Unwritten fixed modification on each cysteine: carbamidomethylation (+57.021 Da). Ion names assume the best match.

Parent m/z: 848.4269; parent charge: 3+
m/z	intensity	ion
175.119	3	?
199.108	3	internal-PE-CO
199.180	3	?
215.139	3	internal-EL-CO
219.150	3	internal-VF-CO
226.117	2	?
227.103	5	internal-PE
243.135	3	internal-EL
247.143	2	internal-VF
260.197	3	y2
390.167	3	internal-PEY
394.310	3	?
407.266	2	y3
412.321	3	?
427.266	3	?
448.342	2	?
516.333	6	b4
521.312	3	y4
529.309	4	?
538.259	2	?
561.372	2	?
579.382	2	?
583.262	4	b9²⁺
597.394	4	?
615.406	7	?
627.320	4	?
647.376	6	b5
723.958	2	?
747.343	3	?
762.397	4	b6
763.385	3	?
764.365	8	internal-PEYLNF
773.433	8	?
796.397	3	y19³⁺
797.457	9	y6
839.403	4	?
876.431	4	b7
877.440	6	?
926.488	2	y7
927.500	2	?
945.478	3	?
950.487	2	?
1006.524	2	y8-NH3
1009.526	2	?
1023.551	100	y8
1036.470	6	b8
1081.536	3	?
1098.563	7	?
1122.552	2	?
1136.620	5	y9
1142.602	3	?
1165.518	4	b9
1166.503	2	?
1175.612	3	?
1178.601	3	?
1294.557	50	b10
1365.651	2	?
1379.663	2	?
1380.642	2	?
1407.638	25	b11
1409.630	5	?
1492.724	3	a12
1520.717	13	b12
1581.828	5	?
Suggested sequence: RVFIMDNCEELIPEYLNFIK
Confidence: confident, 99%
Alternatives: none
PTMs: only the fixed ones
Formula: C116H179N27O33S2
Monoisotopic mass: 2542.2600 Da
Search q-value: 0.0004
Protein's organism: Danio rerio
Measured neutral mass: 2542.259 Da
Residues whose order the peaks leave open: V2-I4, Y15-L16, I19-K20

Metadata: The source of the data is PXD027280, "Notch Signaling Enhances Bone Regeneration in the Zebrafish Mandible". Sample: Danio rerio. The sample: material: regenerating mandible tissue. Cleavage enzyme: trypsin. Which instrument? Q Exactive HF. Processing: isotope clusters collapsed and converted to charge 1; other peaks left as measured.